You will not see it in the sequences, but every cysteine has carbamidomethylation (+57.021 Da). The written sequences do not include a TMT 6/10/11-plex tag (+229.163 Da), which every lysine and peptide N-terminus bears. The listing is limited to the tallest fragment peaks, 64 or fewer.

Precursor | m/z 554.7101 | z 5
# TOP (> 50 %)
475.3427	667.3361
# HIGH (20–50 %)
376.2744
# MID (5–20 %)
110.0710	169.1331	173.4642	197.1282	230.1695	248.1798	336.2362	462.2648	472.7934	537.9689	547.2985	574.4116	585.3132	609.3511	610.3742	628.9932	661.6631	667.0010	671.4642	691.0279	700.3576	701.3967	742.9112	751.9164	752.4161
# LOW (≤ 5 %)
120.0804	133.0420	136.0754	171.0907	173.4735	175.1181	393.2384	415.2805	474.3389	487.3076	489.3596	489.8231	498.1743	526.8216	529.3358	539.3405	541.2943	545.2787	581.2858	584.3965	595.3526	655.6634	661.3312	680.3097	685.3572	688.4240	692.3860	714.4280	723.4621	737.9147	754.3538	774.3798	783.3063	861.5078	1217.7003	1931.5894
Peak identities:
- 376.27: y1
- 475.34: y2
- 574.41: y3
- 671.46: y4
- 336.24: y4²⁺
- 415.28: b3²⁺
- 472.79: b4²⁺
- 529.34: b5²⁺
- 1217.70: b6
- 609.35: b6²⁺
- 701.40: b8²⁺
- 751.92: b9²⁺
- 547.30: b10³⁺
- 585.31: b11³⁺
- 628.99: b12³⁺
- 667.34: b13³⁺
- 700.36: b14³⁺
- 692.39: b8-H2O²⁺
- 742.91: b9-H2O²⁺
- 169.13: int(VP-CO)
- 197.13: int(VP)
- 498.17: int(HNMD)
- 110.07: imm H
- 133.04: imm C(cam)
- 230.17: cleaved tag
- 752.42: b9²⁺ iso1
Possible sequences:
1. KLEDLCPSTHNMDVPVVK - 99%
PTMs: only the fixed ones
Monoisotopic mass: 2768.5173 Da
Error: -1.2 ppm
Share of listed intensity explained: 72%
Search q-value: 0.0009
Protein match: Eukaryotic translation initiation factor 5A (CTHT_0029800, G0S8G5)
Species: Chaetomium thermophilum
Observed mass: 2768.514 Da

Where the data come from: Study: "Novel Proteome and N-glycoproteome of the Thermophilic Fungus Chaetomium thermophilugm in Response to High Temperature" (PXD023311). The sample was sourced from Thermochaetoides thermophila. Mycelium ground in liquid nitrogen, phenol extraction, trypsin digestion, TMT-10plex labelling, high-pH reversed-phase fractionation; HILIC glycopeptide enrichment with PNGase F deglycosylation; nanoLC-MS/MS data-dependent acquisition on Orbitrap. Sample details: strain: CGMCC 3.17990; material: mycelium; medium: CCM medium; time: 3 days growth; temperature: 30, 50 and 55 °C mixed in one TMT set; fraction: 6. The digesting enzyme was trypsin. For these measurements the instrument was Q Exactive Plus and fragmentation was done by HCD.